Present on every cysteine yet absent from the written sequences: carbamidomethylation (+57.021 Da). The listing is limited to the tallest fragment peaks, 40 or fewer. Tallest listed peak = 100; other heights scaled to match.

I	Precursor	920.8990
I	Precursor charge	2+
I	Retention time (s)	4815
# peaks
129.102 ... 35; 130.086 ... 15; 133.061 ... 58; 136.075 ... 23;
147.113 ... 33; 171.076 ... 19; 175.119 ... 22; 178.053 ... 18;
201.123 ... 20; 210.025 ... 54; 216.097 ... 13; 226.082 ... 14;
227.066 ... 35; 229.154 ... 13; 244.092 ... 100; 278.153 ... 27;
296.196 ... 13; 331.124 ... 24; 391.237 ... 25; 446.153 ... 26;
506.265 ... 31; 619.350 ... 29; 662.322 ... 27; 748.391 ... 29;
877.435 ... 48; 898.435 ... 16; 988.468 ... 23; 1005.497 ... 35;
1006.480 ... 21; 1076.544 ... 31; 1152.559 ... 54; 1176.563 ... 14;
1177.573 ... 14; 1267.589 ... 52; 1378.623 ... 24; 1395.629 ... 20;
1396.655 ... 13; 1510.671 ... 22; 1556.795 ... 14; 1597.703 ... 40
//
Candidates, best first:
  DQSDQDFQEELDLMK - 0.99
Modifications: none; Theoretical neutral mass: 1839.7833 Da; Precursor mass error: +0.1 ppm; From protein: Ras GTPase-activating-like protein IQGAP1 (IQGAP1, P46940); Protein positions: 877-891; Organism: Homo sapiens; Residues whose order the peaks leave open: D1-Q2
Annotation: y1-H2O at 129.102, y1-NH3 at 130.086, y1 at 147.113, a2 at 216.097, b2-H2O at 226.082, b2-NH3 at 227.066, b2 at 244.092, y2 at 278.153, b3 at 331.124, y3 at 391.237, b4 at 446.153, y4 at 506.265, y5 at 619.350, y6 at 748.391, y7 at 877.435, y8-NH3 at 988.468, y8 at 1005.497, y9 at 1152.559, y10 at 1267.589, y11-NH3 at 1378.623, y12 at 1510.671, y13 at 1597.703

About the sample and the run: The biological material was derived from Homo sapiens. The sample: material: lung tissue; clinical group: adjacent non-malignant lung tissue; method: nanoLC-MS/MS, Q Exactive Plus, data-dependent, label-free. Fragmentation: HCD.